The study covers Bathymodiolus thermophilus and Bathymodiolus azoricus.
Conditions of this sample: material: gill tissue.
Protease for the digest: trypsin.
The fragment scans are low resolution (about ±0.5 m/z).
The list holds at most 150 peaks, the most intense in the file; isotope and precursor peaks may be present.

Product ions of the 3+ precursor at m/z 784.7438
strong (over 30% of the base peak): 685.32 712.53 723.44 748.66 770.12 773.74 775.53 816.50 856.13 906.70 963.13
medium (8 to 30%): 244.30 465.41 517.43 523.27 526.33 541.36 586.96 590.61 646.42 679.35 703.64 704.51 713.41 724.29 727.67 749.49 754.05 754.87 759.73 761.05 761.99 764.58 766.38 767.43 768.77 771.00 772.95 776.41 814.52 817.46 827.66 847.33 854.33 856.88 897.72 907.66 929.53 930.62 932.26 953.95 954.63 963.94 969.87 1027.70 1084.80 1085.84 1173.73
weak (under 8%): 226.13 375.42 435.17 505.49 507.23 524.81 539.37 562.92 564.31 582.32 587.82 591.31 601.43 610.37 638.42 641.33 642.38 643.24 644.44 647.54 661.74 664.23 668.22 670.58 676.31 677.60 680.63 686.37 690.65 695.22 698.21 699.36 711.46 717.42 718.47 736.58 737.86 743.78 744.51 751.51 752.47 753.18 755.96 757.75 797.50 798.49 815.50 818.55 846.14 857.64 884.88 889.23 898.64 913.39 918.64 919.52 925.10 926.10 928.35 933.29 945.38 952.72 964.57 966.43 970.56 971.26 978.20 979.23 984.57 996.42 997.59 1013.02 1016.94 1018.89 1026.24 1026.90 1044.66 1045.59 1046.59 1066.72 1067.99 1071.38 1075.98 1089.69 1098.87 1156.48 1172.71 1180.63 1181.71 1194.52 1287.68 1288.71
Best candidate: ALDKLTGDNHDQDIGIEITKR
Confidence: secure
Other possibilities: none in contention
Molecular formula: C99H166N30O36; Theoretical neutral mass: 2351.2081 Da; Mass error: +0.6 ppm; Bond coverage: 14 of 20; Precursor neutral mass: 2351.210 Da; Residues the ladder does not order: A1-L2, N9-H10, G15-I16, I18-R21
Annotated peaks: 517.43: y4 | 523.27: b5-18 or y9^2+ | 541.36: b5 | 586.96: y10^2+ | 642.38: b6 | 646.42: y5 | 647.54: y5 M+1 | 685.32: y18^3+ | 699.36: b7 | 712.53: b13^2+ | 723.44: y19^3+ | 768.77: b14^2+ | 770.12: y13^2+ | 814.52: b8 | 815.50: b8 M+1 | 816.50: y7 | 817.46: y7 M+1 | 827.66: y14^2+ | 854.33: b16^2+ | 856.13: y15^2+ | 906.70: y16^2+ | 929.53: y8 | 930.62: y8 M+1 | 963.13: y17^2+ | 1044.66: y9 | 1084.80: y19^2+ | 1172.71: y10 | 1180.63: b11 | 1287.68: y11 | 1288.71: y11 M+1